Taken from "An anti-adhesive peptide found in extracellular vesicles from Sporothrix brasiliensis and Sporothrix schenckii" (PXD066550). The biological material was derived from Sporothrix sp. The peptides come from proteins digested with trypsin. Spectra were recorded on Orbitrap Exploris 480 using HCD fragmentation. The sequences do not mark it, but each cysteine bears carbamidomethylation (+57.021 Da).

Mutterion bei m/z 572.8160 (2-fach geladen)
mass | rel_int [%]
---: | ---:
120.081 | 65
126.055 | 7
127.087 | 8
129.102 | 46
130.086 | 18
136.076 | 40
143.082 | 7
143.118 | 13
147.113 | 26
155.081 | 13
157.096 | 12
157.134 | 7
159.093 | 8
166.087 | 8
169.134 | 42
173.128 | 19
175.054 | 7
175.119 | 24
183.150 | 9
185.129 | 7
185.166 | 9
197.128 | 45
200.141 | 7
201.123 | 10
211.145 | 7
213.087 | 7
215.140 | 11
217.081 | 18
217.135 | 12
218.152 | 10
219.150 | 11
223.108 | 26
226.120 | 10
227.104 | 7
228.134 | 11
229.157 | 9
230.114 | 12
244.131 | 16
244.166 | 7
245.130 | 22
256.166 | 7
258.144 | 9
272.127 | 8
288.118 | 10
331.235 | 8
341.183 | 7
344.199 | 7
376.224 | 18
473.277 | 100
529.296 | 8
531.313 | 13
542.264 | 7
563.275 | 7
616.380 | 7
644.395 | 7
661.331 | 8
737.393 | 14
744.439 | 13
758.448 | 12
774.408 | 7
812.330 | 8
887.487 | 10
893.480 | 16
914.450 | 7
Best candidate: SGLENIAEALK
Match probability: 0.90
Mods: none
Mass error: +3.4 ppm
Explained intensity: 16%
Measured neutral mass: 1143.617 Da
Stretches of unproven order: G2-L3, A7-E8, A9-L10
Fragment annotation: [(129.102, "y(1)-H2O"), (130.086, "y(1)-NH3"), (147.113, "y(1)"), (258.144, "b(3)"), (331.235, "y(3)"), (529.296, "y(10)++"), (531.313, "y(5)"), (644.395, "y(6)"), (758.448, "y(7)"), (887.487, "y(8)")]